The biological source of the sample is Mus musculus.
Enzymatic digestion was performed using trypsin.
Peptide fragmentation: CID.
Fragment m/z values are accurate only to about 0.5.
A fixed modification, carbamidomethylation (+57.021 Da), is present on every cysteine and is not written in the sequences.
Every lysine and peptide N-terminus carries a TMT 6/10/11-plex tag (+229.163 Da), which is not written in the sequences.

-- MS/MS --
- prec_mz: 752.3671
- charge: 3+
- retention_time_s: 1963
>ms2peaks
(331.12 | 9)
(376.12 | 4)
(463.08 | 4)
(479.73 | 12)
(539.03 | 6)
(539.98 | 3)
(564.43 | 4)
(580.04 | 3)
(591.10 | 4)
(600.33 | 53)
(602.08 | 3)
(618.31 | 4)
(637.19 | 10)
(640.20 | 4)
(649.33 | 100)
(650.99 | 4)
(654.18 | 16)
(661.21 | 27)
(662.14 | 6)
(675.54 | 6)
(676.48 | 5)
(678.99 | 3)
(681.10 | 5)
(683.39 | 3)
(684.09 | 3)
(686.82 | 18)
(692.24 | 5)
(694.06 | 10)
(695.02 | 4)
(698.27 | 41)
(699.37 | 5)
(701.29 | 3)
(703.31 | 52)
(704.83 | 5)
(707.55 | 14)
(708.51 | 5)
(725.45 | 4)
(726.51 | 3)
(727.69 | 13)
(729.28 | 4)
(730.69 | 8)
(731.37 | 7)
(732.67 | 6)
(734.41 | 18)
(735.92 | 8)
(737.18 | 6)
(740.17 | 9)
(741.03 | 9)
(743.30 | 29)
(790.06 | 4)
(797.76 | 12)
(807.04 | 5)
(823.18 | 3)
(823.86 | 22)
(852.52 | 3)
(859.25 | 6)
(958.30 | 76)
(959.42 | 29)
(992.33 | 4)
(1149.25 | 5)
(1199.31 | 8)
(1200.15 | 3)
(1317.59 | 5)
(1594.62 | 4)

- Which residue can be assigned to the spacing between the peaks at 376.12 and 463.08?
  The gap equals 86.96 and corresponds to serine (S), which has a residue mass of 87.03.

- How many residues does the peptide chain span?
  The peptide has 16 residues.

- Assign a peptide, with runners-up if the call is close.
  {"TPESTNVPS[Phospho]DQEPTSK": "very high"}

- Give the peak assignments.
  376.12	y1
463.08	y2
661.21	y4
649.33	y9 2+
331.12	b1
859.25	b6
958.30	b7
479.73	b7 2+
640.20	y9-H2O 2+
600.33	y9-H3PO4 2+ or y8 2+
662.14	y4 13C
959.42	b7 13C

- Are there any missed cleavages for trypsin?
  The peptide contains none.

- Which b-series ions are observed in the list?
  b1, b6 and b7.

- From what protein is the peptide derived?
  Pericentriolar material 1 protein (Pcm1, Q9R0L6), residues 1847 to 1862.